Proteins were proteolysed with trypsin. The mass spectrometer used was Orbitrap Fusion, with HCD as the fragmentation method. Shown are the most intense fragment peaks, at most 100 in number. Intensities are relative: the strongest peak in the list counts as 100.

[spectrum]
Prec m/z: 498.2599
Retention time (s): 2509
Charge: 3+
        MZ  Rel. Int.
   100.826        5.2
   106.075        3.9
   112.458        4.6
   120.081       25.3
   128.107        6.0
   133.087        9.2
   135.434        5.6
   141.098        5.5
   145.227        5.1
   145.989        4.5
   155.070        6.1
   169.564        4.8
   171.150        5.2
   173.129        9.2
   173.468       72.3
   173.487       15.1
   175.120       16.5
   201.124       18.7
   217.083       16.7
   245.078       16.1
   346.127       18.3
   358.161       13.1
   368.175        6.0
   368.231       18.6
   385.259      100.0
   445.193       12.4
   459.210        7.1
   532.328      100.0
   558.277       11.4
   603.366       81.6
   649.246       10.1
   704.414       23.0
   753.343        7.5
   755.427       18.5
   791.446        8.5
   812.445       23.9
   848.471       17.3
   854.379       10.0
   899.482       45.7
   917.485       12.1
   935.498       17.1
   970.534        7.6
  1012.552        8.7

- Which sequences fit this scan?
  VTDELSGSTAFPLR
Estimated probability: 0.99

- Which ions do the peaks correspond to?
  175.120,y1
385.259,y3
532.328,y4
603.366,y5
704.414,y6
791.446,y7
848.471,y8
935.498,y9
201.124,b2
445.193,b4
558.277,b5
368.231,y3-NH3
917.485,y9-H2O
173.129,a2
217.083,int. TD
245.078,int. DE
346.127,int. TDE
358.161,int. DEL
459.210,int. TDEL
120.081,immonium F